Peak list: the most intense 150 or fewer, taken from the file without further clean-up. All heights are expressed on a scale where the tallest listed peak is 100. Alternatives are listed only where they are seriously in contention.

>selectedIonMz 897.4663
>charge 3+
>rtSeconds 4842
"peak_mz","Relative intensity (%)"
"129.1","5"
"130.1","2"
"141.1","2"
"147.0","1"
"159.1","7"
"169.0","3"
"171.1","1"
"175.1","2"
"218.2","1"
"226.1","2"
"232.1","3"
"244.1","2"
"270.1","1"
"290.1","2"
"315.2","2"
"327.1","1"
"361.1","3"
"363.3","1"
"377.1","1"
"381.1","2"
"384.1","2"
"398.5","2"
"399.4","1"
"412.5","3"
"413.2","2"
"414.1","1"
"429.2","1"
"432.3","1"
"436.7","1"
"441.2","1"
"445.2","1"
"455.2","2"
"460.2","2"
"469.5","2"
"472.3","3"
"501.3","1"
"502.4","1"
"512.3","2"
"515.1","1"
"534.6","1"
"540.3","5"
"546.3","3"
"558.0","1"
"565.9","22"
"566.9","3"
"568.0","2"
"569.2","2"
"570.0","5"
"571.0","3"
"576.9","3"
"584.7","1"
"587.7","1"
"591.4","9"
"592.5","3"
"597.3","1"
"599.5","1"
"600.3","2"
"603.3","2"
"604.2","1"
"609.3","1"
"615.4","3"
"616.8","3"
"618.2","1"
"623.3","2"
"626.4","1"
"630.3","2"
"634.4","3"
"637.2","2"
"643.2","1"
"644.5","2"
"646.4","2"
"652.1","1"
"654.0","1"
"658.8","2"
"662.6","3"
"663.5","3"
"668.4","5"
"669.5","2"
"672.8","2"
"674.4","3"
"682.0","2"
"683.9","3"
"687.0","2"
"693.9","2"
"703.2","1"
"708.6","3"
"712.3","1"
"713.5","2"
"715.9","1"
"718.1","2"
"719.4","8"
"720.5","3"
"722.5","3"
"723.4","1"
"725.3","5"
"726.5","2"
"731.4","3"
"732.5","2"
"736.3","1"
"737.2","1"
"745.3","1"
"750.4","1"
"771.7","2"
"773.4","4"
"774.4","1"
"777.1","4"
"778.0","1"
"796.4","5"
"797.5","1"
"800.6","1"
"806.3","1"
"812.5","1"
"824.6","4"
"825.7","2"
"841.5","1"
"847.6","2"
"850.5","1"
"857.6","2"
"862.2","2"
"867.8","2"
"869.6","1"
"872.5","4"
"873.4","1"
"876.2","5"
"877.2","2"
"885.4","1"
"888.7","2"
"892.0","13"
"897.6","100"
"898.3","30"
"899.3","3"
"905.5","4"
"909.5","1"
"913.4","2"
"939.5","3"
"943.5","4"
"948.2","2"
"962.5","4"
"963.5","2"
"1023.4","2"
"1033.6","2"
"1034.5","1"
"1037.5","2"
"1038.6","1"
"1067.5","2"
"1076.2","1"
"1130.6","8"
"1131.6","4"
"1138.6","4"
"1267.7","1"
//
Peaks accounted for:
| m/z | ion |
|---|---|
| 175.1 | y1 |
| 377.1 | y3 |
| 540.3 | y4 |
| 668.4 | y5 |
| 796.4 | y6 |
| 909.5 | y7 |
| 1023.4 | y8 |
| 576.9 | y9 2+ |
| 634.4 | y10 2+ |
| 683.9 | y11 2+ |
| 777.1 | y12 2+ |
| 812.5 | y13 2+ |
| 270.1 | b2 |
| 626.4 | b6 |
| 725.3 | b7 |
| 824.6 | b8 |
| 939.5 | b9 |
| 1138.6 | b11 |
| 570.0 | b11 2+ |
| 129.1 | a1 |
| 159.1 | W immonium |
| 669.5 | y5 isotope |
| 726.5 | b7 isotope |
| 797.5 | y6 isotope |
| 825.7 | b8 isotope |
Proposed peptide: RLVAEGVVDQAWVDENIKQYTTR
Chance of being right: 99%
Next best: none
Calculated mass: 2689.3824 Da | Explained intensity: 16% | Bond coverage: 17 of 22 | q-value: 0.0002

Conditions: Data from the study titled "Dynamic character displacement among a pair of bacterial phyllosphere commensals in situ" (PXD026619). Species listed for the study: Rhizobium sp. Leaf68 and Sphingomonas sp. Leaf257. The digestion used trypsin. Which instrument and fragmentation? Orbitrap Fusion and HCD. Low-resolution MS/MS; allow 0.5 m/z on fragment masses.